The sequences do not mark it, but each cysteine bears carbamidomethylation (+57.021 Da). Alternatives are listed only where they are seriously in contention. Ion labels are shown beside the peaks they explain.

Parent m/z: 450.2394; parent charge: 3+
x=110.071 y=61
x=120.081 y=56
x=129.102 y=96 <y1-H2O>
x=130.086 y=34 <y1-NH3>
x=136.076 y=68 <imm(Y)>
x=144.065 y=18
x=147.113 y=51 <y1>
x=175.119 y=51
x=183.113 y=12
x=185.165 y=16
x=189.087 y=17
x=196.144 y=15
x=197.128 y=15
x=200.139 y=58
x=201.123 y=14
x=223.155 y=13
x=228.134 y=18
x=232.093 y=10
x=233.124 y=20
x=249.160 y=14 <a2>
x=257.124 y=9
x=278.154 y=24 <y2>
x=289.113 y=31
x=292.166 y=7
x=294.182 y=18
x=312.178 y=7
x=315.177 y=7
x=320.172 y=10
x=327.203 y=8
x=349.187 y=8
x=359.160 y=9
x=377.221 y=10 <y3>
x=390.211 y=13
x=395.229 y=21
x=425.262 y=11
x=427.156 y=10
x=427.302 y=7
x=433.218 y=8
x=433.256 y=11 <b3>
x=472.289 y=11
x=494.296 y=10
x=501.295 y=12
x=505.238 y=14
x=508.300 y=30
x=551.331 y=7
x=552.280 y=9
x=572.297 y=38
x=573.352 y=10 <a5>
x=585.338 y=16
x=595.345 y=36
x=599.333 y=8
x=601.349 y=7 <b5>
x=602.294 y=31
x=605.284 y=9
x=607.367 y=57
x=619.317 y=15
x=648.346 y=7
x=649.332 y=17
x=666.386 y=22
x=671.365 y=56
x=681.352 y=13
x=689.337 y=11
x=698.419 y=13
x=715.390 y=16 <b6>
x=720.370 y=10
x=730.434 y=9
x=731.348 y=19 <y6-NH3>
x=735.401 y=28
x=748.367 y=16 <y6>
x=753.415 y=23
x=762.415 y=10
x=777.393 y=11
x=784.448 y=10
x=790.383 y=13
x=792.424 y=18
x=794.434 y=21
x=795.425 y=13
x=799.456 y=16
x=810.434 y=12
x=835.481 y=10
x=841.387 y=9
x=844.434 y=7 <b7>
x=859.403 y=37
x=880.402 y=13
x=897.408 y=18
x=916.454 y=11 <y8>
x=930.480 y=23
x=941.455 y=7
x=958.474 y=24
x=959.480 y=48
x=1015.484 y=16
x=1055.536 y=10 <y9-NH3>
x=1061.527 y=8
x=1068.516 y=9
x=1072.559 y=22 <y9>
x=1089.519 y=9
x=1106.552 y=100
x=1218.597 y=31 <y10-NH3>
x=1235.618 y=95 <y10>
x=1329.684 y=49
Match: LYRPANEQVMK 99%
Modified residues: none
Formula: C59H97N17O17S
Error: -0.4 ppm
Matched intensity: 26%
Bonds covered: 9 of 10
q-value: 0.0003
Neutral mass: 1347.696 Da
Order taken from the database: P4-A5
Probable co-eluting peptide: NLVM[Oxidation]IHR/2 at m/z 449.75, with 175.119 (y1) | 228.134 (b2) | 312.178 (y2) | 327.203 (b3) | 425.262 (y3) | 572.297 (y4) | 671.365 (y5) | 784.448 (y6)

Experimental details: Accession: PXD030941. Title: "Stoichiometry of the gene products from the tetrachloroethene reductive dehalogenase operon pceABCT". The proteins were cleaved with trypsin. Spectrometer: Orbitrap Exploris 480.